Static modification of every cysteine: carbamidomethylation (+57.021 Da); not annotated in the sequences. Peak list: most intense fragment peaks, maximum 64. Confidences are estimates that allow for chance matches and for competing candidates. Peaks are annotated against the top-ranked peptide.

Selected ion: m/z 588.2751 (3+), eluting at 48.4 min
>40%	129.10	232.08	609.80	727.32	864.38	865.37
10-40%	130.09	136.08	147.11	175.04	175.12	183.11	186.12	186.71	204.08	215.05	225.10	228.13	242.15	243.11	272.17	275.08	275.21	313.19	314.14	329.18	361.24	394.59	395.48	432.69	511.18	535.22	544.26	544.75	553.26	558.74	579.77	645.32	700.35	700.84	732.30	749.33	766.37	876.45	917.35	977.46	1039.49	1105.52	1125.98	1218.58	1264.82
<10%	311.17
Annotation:
- y8, 864.38
- y7, 727.32
- b2, 232.08
- y11++, 609.80
- internal NQ, 243.11
- y10-NH3++, 544.75
- y10, 1105.52
- y14++, 766.37
- y9, 977.46
- a2, 204.08
- y8++, 432.69
- y12++, 645.32
- internal NQA, 314.14
- y1, 175.12
- internal QAI, 313.19
- y13-NH3++, 700.84
- y10-H2O++, 544.26
- y10++, 553.26
- imm. Y, 136.08
- y11, 1218.58
- internal IQ, 242.15
- y13-H2O++, 700.35
- internal CN, 275.08
Candidates, best first:
1. ACNQAIQIHGGSGYMR (confidence 99%)
Theoretical neutral mass: 1761.8039 Da
Precursor mass error: -0.2 ppm
Intensity explained: 57%
Cleavages seen: 8 of 15
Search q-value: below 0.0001
Taxon: Bacillus atrophaeus
Precursor neutral mass: 1761.803 Da
Order not shown by the fragments: A1-C2, N3-Q4, G10-M15

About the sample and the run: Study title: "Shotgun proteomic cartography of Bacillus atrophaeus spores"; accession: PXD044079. Sample source (organism): Bacillus atrophaeus ATCC 9372. Sample details: strain: ATCC 9372; material: spores; extract: SDS-PAGE single band, trypsin digest. For digestion, trypsin was used. The spectra were recorded on Q Exactive HF.